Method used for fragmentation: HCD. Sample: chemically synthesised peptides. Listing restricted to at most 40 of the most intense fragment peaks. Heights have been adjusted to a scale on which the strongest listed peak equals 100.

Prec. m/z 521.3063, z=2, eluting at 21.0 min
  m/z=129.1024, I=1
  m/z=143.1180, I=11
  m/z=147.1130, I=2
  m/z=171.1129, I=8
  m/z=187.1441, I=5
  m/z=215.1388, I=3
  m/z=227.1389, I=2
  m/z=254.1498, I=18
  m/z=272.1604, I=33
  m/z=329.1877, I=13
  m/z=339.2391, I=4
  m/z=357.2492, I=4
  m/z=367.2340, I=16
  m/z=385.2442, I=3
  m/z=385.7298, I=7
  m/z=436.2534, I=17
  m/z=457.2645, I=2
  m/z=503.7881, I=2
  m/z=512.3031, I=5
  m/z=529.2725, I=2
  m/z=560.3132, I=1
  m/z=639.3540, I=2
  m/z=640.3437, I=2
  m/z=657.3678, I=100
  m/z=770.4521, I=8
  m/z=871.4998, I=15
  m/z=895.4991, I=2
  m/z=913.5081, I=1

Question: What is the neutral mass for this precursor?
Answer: 1040.598 Da, obtained as 2 × (m/z − 1.00728).

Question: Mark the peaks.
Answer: 129.1024 is y1-H2O | 143.1180 is a2 | 147.1130 is y1 | 171.1129 is b2 | 187.1441 is internal-IT-CO | 215.1388 is internal-IT | 254.1498 is b3-H2O | 272.1604 is b3 | 329.1877 is y5^2+ | 357.2492 is a4 | 367.2340 is b4-H2O | 385.2442 is b4 | 385.7298 is y6^2+ | 436.2534 is y7^2+ | 512.3031 is precursor-H2O^2+ | 560.3132 is y4 | 639.3540 is y5-H2O | 640.3437 is y5-NH3 | 657.3678 is y5 | 770.4521 is y6 | 871.4998 is y7 | 895.4991 is b8

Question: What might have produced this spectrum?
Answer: GITIPQREK [very strong]

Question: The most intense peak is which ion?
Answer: m/z 657.3678: y5, the last 5 residues (PQREK), charge 1+.

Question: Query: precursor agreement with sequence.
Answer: Since the calculated m/z is 521.3062, the error works out to +0.2 ppm.

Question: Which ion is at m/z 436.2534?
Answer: The ion observed at m/z 436.2534 is y7^2+. It represents the last 7 residues (TIPQREK), charge 2+.